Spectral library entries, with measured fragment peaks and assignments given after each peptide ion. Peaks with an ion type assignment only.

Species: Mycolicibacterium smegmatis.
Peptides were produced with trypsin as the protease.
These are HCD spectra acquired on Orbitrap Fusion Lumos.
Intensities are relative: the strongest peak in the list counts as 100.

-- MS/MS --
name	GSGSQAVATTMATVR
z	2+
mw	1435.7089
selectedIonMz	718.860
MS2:
#1 145.06	5 <b2>
#2 175.12	6 <y1>
#3 184.07	3 <b3-18>
#4 198.09	2 <int(SQ-18)>
#5 216.10	4 <int(SQ)>
#6 271.10	5 <b4-18>
#7 273.12	3 <int(GSQ)>
#8 274.19	3 <y2>
#9 289.11	4 <b4>
#10 344.16	4 <int(GSQA)>
#11 375.23	4 <y3>
#12 399.16	6 <b5-18>
#13 417.17	4 <b5>
#14 446.27	8 <y4>
#15 470.20	12 <b6-18>
#16 488.21	8 <b6>
#17 565.80	6 <y11-18^2+>
#18 569.27	11 <b7-18>
#19 577.31	10 <y5>
#20 587.28	5 <b7>
#21 640.30	3 <b8-18>
#22 658.32	3 <b8>
#23 678.36	17 <y6>
#24 779.40	39 <y7>
#25 832.43	5 <y8-18>
#26 850.44	100 <y8>
#27 931.50	2 <y9-18>
#28 949.51	51 <y9>
#29 1002.54	2 <y10-18>
#30 1020.55	42 <y10>
#31 1131.58	2 <y11-17>
#32 1148.60	4 <y11>
Confidence in the match: confident

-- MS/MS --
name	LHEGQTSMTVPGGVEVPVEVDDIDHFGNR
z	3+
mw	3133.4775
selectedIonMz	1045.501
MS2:
#1 169.13	13 <int(VP-28)>
#2 197.13	11 <int(VP)>
#3 212.10	16 <int(PGG)>
#4 223.15	6 <a2>
#5 251.15	25 <b2>
#6 286.14	5 <int(GVE)>
#7 311.17	27 <int(VPGG)>
#8 326.17	8 <int(EVP)>
#9 346.18	12 <y3>
#10 380.19	12 <b3>
#11 425.24	8 <int(VEVP)>
#12 440.21	80 <int(PGGVE)>
#13 484.22	7 <b9-18^2+>
#14 493.25	12 <y4>
#15 533.75	6 <b10-18^2+>
#16 539.28	33 <int(PGGVEV)>
#17 565.27	9 <b5>
#18 594.27	8 <y10^2+>
#19 630.31	44 <y5>
#20 639.30	11 <b13-18^2+>
#21 658.79	10 <y11^2+>
#22 745.33	9 <y6>
#23 753.35	7 <b7>
#24 756.85	71 <y13^2+>
#25 811.90	7 <b16^2+>
#26 858.42	17 <y7>
#27 866.38	7 <b8-18>
#28 884.39	10 <b8>
#29 948.96	8 <y17^2+>
#30 967.42	17 <b9-18>
#31 973.44	14 <y8>
#32 985.44	16 <b9>
#33 1066.49	66 <b10-18>
#34 1084.50	89 <b10>
#35 1187.54	23 <y10>
#36 1298.56	7 <y11-18>
#37 1316.58	13 <y11>
#38 1415.65	10 <y12>
#39 1442.65	9 <y27^2+>
#40 1512.70	100 <y13>
#41 1622.78	15 <b16>
Confidence in the match: confident

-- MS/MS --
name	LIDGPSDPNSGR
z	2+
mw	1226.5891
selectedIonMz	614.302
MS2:
#1 175.12	14 <y1>
#2 199.18	100 <a2>
#3 227.17	29 <b2>
#4 342.20	11 <b3>
#5 357.14	6 <int(DGPS)>
#6 415.19	26 <y8^2+>
#7 443.70	15 <y9^2+>
#8 530.27	91 <y5>
#9 645.29	14 <y6>
#10 732.32	13 <y7>
#11 829.37	27 <y8>
#12 886.40	41 <y9>
#13 983.41	8 <y10-18>
#14 1001.42	74 <y10>
Confidence in the match: confident